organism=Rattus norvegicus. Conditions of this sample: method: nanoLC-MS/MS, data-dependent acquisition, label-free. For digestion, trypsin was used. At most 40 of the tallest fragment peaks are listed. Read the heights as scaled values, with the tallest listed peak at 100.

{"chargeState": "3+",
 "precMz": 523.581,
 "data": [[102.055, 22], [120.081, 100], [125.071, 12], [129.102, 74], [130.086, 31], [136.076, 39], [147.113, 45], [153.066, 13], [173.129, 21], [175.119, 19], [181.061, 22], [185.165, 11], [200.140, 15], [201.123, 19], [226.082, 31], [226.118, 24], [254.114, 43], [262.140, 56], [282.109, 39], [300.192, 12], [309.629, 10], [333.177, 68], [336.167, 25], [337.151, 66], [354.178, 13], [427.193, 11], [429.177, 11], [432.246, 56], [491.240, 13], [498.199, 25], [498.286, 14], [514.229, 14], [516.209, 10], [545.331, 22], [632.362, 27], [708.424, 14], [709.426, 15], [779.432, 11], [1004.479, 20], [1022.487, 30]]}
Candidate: ENGVC(+57.02)TEFSLVADK
Conf.: very high
Close rivals: none close
PTMs: carbamidomethylation on C5
Matched intensity: 53%
Bond coverage: 7 of 13
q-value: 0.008
Protein's organism: Rattus norvegicus
Observed mass: 1567.721 Da
Ions assigned: 147.113: y1; 262.140: y2; 333.177: y3; 432.246: y4; 545.331: y5; 632.362: y6; 779.432: y7; 129.102: y1-18; 130.086: y1-17; 226.082: b2-18; 102.055: a1; 173.129: int SL-28; 201.123: int SL; 300.192: int SLV; 120.081: imm F